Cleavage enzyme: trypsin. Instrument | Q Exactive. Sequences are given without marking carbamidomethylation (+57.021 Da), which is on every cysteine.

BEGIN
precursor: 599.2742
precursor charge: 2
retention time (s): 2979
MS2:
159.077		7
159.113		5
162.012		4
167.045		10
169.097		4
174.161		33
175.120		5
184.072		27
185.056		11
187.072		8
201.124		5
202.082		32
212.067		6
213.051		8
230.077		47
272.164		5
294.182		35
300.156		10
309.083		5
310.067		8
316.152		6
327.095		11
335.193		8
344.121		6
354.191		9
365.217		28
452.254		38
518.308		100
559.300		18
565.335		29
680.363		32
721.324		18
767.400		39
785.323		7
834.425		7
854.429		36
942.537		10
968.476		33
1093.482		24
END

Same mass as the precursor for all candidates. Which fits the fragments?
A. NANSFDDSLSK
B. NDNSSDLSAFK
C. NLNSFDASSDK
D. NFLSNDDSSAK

NDNSSDLSAFK, choice B.

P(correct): 99%
Annotated peaks: {"b2": 230.08, "y7": 767.40, "y4": 452.25, "y8": 854.43, "y2": 294.18, "y9": 968.48, "a2": 202.08, "y6": 680.36, "y5": 565.34, "y3": 365.22, "b3-NH3": 327.10, "b2-NH3": 213.05, "internal SA": 159.08, "b2-H2O": 212.07, "internal SDL": 316.15, "b3": 344.12, "internal LS": 201.12}